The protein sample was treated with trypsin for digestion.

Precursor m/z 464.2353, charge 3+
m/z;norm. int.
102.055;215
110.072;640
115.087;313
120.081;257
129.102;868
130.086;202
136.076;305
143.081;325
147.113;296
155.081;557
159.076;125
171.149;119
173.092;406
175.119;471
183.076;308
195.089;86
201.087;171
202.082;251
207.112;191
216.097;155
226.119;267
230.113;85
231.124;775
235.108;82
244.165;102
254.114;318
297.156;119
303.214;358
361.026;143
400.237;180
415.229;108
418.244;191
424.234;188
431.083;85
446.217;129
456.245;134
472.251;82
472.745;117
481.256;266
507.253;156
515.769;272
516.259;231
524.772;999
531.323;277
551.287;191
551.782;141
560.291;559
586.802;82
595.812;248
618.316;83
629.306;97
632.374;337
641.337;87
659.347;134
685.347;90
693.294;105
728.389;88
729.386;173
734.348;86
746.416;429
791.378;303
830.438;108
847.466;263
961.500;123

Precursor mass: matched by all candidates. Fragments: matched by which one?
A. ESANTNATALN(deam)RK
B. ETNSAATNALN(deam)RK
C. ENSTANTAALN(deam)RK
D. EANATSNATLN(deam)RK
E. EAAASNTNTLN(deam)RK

Answer: E
Matched b and y ions by option: 4 for A, 4 for B, 4 for C, 7 for D and 14 for E.

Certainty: 0.99
Marked peaks: 524.772 -> y9++ | 129.102 -> y1-H2O | 560.291 -> y10++ | 746.416 -> y6 | 173.092 -> a2 | 303.214 -> y2 | 632.374 -> y5 | 143.081 -> int. AA | 254.114 -> b3-H2O | 115.087 -> int. AA-CO | 183.076 -> b2-H2O | 147.113 -> y1 | 531.323 -> y4 | 515.769 -> y9-H2O++ | 481.256 -> y8++ | 847.466 -> y7 | 202.082 -> int. SN | 595.812 -> y11++ | 516.259 -> y9-NH3++ | 102.055 -> a1 | 130.086 -> y1-NH3 | 418.244 -> y3 | 551.287 -> y10-H2O++ | 424.234 -> y7++ | 729.386 -> y6-NH3 | 201.087 -> b2 | 216.097 -> int. NT | 551.782 -> y10-NH3++ | 159.076 -> int. AS | 961.500 -> y8 | 472.745 -> y8-NH3++ | 830.438 -> y7-NH3 | 415.229 -> y7-H2O++ | 230.113 -> int. AAS | 586.802 -> y11-H2O++ | 472.251 -> y8-H2O++